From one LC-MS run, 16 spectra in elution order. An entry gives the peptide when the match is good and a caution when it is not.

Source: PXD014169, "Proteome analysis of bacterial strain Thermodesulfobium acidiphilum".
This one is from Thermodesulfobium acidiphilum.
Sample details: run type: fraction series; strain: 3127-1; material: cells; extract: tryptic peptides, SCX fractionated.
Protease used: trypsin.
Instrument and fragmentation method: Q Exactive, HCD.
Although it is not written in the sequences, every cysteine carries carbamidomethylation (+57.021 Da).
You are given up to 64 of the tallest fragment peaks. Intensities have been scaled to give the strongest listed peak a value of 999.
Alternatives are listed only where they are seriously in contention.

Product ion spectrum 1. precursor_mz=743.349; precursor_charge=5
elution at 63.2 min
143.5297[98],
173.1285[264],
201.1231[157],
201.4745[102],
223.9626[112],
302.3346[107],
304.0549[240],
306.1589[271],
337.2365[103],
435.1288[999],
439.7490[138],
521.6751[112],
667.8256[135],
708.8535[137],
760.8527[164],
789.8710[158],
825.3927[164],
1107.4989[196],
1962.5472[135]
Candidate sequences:
1. TVPEGSIKPYEGFEADPNMADLDKPGFFTHN[Deamidated]MR with an M+1 precursor (prob. 60%)
2. none of these (prob. 40%)
Neutral mass: 3711.709 Da (M+1 peak)
Explained peaks: 306.1589: y2 | 173.1285: a2 | 1107.4989: y9 | 825.3927: y14++ | 789.8710: y13++ | 201.1231: b2

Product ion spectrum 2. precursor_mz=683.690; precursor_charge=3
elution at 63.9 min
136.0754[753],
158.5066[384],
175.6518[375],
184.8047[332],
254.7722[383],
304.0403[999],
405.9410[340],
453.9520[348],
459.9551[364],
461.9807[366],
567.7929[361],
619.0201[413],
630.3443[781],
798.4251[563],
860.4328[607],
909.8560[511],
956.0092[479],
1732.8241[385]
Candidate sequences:
1. KN[Deamidated]DVLAAFYVEPAPGTDIK (prob. 40%)
2. none of these (prob. 60%)
Neutral mass: 2048.048 Da
Explained peaks: 630.3443: y6 | 136.0754: Imm-Y | 798.4251: y8

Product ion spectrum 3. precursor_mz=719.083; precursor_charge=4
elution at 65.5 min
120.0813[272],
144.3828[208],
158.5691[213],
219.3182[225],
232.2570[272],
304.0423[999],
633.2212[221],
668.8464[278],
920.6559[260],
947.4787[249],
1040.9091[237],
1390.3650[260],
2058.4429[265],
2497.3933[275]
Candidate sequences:
1. MEEDREFDELEIFEIEEEEGVKK with an M+1 precursor (prob. 60%)
2. none of these (prob. 40%)
Neutral mass: 2872.303 Da (M+1 peak)
Explained peaks: 668.8464: y11++ | 120.0813: Imm-F | 947.4787: y8

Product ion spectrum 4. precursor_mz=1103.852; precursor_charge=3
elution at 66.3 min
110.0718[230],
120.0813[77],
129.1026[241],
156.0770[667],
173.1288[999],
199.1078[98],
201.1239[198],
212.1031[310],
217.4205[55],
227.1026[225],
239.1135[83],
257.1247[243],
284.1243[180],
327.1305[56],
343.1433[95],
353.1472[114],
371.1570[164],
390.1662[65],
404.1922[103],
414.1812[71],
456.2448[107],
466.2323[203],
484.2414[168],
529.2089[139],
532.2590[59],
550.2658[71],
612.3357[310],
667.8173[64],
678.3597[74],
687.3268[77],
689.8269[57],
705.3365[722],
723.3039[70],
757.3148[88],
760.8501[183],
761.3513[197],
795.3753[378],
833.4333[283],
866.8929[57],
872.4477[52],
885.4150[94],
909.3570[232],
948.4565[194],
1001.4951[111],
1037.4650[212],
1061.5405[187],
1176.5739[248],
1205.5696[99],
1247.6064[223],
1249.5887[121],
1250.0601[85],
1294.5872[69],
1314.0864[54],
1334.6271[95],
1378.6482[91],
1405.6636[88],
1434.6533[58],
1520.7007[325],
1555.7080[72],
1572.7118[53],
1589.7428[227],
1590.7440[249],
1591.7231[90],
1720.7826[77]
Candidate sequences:
1. TVPEGSIKPYEGFEADPNMADLDKPGFFTH (prob. 90%)
Modified residues: none; Source protein: Dissimilatory adenylylsulfate reductase beta subunit (TDSAC_1571, A0A2R4W267); Neutral mass: 3308.534 Da; Residues the ladder does not order: T1-V2, P3-G5, S6-D16, P17-N18, P25-F27
Explained peaks: 173.1288: a2 | 705.3365: y6 | 156.0770: y1 | 795.3753: y14++ | 212.1031: PN internal | 612.3357: PEGSIK internal | 833.4333: y7 | 1590.7440: y14 M+1 | 1176.5739: y10 | 257.1247: y2 | 110.0718: Imm-H | 1589.7428: y14 | 227.1026: PE internal | 1247.6064: y11 | 466.2323: b5-H2O | 201.1239: b2 | 948.4565: y8 | 1061.5405: y9 | 284.1243: PEG internal | 484.2414: b5 | 371.1570: PEGS internal | 529.2089: PNMAD internal | 456.2448: a5 | 404.1922: y3 | 199.1078: PE-CO internal | 343.1433: PNM internal | 1378.6482: y12 | 239.1135: y2-H2O | 120.0813: Imm-F | 687.3268: y6-H2O | 414.1812: PNMA internal | 550.2658: PGFFT internal | 723.3039: PYEGFE internal | 1294.5872: b24-NH3++ | 390.1662: PYE internal | 689.8269: y12++ | 327.1305: DPN internal | 1572.7118: y14-NH3

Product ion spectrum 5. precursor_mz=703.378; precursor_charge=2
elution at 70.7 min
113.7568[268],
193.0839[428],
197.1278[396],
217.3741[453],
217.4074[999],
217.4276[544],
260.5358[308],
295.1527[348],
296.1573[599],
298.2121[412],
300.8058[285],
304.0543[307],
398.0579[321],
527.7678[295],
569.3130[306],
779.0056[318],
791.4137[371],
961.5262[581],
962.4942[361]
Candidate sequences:
1. ALLM[Oxidation]GLGVMDITR (prob. 55%)
2. none of these (prob. 45%)
Neutral mass: 1404.741 Da
Explained peaks: 961.5262: y9 | 298.2121: b3 | 791.4137: y7

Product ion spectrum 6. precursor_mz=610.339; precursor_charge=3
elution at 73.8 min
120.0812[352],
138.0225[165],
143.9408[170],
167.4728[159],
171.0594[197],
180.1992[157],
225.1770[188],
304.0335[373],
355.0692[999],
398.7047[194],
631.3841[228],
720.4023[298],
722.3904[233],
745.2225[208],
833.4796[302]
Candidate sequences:
1. KIEFLFSQLNVFNTK with an M+1 precursor (prob. 60%)
2. none of these (prob. 40%)
Neutral mass: 1827.995 Da (M+1 peak)
Explained peaks: 120.0812: Imm-F | 722.3904: y6 | 631.3841: b5

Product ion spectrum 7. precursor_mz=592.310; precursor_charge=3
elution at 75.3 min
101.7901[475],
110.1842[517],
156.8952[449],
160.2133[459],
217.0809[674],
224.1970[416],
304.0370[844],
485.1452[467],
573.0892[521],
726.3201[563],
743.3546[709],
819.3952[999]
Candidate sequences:
1. ITDNVEALVSEIDLDK with an M+1 precursor (prob. 60%)
2. none of these (prob. 40%)
Neutral mass: 1773.908 Da (M+1 peak)
Explained peaks: 819.3952: y7 | 743.3546: b7 | 726.3201: b7-NH3

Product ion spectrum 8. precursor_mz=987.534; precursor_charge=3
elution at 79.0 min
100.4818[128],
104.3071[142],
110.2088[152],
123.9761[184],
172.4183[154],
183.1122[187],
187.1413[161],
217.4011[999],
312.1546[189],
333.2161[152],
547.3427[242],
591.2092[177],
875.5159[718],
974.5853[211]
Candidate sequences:
1. LSEIDNIVALKDATGSTEQVSQILTSVK with an M+1 precursor (prob. 60%)
2. none of these (prob. 40%)
Neutral mass: 2959.580 Da (M+1 peak)
Explained peaks: 875.5159: y8 | 547.3427: y5 | 974.5853: y9 | 312.1546: b3-H2O | 183.1122: b2-H2O | 333.2161: y3

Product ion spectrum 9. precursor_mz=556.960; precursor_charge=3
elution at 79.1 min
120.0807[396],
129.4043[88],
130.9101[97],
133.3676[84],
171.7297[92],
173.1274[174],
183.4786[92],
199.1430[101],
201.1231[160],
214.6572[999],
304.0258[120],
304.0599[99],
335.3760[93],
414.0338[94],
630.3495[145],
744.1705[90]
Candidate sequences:
1. SLVVVDDYFENVLR with an M+1 precursor (prob. 60%)
2. none of these (prob. 40%)
Neutral mass: 1667.858 Da (M+1 peak)
Explained peaks: 120.0807: Imm-F | 173.1274: a2 | 201.1231: b2 | 630.3495: y5

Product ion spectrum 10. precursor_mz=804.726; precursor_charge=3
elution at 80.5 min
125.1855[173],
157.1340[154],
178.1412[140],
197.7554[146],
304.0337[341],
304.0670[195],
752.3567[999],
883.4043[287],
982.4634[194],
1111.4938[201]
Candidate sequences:
1. NVVQSIAEVEMVEVMPYESTR with an M+2 precursor (prob. 60%)
2. none of these (prob. 40%)
Neutral mass: 2411.156 Da (M+2 peak)
Explained peaks: 752.3567: y6 | 883.4043: y7 | 1111.4938: y9 | 982.4634: y8

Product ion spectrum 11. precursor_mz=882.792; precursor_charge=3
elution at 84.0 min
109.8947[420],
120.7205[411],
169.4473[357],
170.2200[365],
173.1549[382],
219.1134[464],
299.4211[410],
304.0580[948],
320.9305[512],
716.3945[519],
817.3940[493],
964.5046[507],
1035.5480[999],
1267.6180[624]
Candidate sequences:
1. TRGPLLDNGEVDMVIATFTITPER with an M+1 precursor (prob. 60%)
2. none of these (prob. 40%)
Neutral mass: 2645.354 Da (M+1 peak)
Explained peaks: 1035.5480: y9 | 1267.6180: b12 | 716.3945: y6 | 964.5046: y8

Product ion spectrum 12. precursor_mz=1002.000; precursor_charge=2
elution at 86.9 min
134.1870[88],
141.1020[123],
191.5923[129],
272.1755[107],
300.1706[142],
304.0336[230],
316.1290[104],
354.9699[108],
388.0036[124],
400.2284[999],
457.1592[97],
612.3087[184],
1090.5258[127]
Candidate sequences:
1. IWELADALDSYIPDPQR with an M+1 precursor (prob. 90%)
Modified residues: none; Source protein: Elongation factor Tu (tuf, A0A2R4W103); Neutral mass: 2001.985 Da (M+1 peak); Residues the ladder does not order: I1-W2, E3-L8, D9-I12, P13-D14, P15-R17
Explained peaks: 400.2284: y3 | 612.3087: y5 | 300.1706: b2 | 1090.5258: y9 | 272.1755: a2 | 316.1290: WE internal

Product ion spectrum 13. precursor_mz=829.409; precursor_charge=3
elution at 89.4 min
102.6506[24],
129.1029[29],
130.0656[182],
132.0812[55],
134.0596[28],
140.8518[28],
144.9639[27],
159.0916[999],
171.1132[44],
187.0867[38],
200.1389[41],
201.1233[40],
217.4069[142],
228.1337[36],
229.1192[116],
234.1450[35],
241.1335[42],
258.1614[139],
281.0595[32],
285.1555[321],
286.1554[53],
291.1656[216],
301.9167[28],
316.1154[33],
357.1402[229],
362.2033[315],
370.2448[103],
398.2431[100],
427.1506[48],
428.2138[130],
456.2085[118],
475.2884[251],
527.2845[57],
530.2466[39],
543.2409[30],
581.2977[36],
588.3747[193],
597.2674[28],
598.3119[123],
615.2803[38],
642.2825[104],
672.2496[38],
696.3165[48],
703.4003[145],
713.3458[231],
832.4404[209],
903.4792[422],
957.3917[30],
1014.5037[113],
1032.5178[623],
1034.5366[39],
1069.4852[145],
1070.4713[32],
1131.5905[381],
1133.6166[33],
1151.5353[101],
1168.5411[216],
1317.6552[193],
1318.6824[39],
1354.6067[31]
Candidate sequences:
1. VANIEADPSGDVWVEAEDILAGSK with an M+1 precursor (prob. 99%)
Modified residues: none; Source protein: Putative adenylylsulfate reductase-associated electron transfer protein QmoA (TDSAC_1569, A0A2R4W2B2); Neutral mass: 2485.205 Da (M+1 peak); Residues the ladder does not order: V1-A2, P8-D11, S23-K24
Explained peaks: 159.0916: Imm-W | 1032.5178: y10 | 903.4792: y9 | 1131.5905: y11 | 285.1555: b3 | 362.2033: y4 | 475.2884: y5 | 713.3458: b7 | 357.1402: DPSG internal | 291.1656: y3 | 1168.5411: b12 | 832.4404: y8 | 1317.6552: y12 | 588.3747: y6 | 703.4003: y7 | 1069.4852: b11 | 258.1614: VW-CO internal | 428.2138: ANIE internal | 598.3119: b6 | 456.2085: PSGDV internal | 229.1192: VE internal | 1014.5037: y10-H2O | 370.2448: a4 | 1151.5353: b12-NH3 | 398.2431: b4 | 527.2845: b5 | 286.1554: VW internal | 696.3165: b7-NH3 | 171.1132: b2 | 200.1389: NI-CO internal | 201.1233: VE-CO internal | 228.1337: NI internal | 581.2977: b6-NH3 | 234.1450: y2 | 316.1154: EAD internal | 129.1029: y1-H2O

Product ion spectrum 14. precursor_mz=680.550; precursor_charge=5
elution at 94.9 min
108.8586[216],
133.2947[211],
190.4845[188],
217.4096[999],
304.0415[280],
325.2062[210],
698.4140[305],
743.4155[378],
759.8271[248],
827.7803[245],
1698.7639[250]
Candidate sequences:
1. REIVSIPIGGIMEVLSSDEGTNEDLPLWAEK with an M+1 precursor (prob. 60%)
2. none of these (prob. 40%)
Neutral mass: 3397.714 Da (M+1 peak)
Explained peaks: 743.4155: y6 | 698.4140: b6

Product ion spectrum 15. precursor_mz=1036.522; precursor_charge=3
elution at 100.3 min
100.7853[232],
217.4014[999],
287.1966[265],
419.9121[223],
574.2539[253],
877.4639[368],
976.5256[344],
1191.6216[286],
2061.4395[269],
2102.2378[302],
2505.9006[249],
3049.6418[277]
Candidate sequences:
1. TPDGFIEPESLPDGIYLAGSAVMPFDVIR with an M+1 precursor (prob. 60%)
2. none of these (prob. 40%)
Neutral mass: 3106.544 Da (M+1 peak)
Explained peaks: 877.4639: y7 | 976.5256: y8 | 1191.6216: y11

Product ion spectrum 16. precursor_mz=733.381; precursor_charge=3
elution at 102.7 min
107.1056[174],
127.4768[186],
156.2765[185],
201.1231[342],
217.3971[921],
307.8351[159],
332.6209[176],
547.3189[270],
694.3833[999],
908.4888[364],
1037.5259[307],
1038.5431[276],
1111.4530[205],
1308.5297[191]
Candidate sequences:
1. DIDKPFIM[Oxidation]AIEDVFTITGR with an M+1 precursor (prob. 60%)
2. none of these (prob. 40%)
Neutral mass: 2197.121 Da (M+1 peak)
Explained peaks: 694.3833: y6 | 908.4888: y8 | 201.1231: a2 | 1037.5259: y9 | 547.3189: y5